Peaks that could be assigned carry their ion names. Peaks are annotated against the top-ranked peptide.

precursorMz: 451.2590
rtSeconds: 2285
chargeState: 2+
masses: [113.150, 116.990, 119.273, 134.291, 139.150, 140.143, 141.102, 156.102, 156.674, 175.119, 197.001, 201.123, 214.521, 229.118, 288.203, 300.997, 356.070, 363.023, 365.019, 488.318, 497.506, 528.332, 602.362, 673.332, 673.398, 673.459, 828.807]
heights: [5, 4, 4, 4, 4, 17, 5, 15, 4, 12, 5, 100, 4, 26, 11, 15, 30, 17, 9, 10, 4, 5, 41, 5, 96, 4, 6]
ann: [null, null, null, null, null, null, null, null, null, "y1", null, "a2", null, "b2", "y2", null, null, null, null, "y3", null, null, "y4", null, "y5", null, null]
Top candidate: DLANK(lac)LR, moderate

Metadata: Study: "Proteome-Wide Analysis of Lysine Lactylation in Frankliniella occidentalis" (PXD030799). Sample from Frankliniella sp. BIOUG14947-G11. Protease: trypsin. Instrument and fragmentation method: Q Exactive HF, HCD.